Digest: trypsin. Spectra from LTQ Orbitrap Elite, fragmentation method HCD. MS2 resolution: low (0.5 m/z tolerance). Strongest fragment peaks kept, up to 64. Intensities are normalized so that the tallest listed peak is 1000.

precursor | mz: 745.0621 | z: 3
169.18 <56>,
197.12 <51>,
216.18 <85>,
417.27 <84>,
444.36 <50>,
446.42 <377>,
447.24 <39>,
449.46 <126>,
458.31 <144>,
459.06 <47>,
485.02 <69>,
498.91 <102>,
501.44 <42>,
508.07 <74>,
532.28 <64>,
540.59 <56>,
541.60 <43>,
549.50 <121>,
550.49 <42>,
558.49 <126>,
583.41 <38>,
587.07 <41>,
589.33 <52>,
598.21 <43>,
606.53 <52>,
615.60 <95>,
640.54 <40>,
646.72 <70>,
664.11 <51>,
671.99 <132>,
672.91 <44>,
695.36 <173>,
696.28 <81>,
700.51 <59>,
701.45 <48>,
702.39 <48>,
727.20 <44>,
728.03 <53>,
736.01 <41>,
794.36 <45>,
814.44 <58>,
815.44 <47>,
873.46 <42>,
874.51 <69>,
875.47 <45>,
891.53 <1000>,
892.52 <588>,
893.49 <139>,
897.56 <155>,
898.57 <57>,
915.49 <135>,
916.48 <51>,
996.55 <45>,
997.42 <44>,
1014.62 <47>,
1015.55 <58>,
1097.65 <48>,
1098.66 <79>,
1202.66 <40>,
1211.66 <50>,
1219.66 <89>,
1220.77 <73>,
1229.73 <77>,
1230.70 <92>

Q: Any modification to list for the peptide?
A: No.

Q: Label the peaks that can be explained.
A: y4 at 417.27, y5 at 532.28, y6 at 695.36, y7 at 794.36, y8 at 891.53, y8^2+ at 446.42, y11 at 1219.66, b7 at 700.51, b8 at 814.44, b9 at 915.49, b9^2+ at 458.31, b10 at 1014.62, b11^2+ at 558.49, b12 at 1229.73, b12^2+ at 615.60, b13^2+ at 671.99, y8-H2O at 873.46, y8-NH3 at 874.51, y11-NH3 at 1202.66, b6-H2O at 583.41, b9-H2O at 897.56, b10-H2O at 996.55, b10-H2O^2+ at 498.91, b11-H2O at 1097.65, b11-H2O^2+ at 549.50, b12-H2O at 1211.66, y6 iso1 at 696.28, y8-NH3 iso1 at 875.47, y8 iso1 at 892.52, b9 iso1 at 916.48, y11 iso1 at 1220.77

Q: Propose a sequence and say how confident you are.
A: LPTTSTVNTVTNIPVYDNGVK (confidence 0.99)

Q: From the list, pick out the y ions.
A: y4, y5, y6, y7, y8 and y11.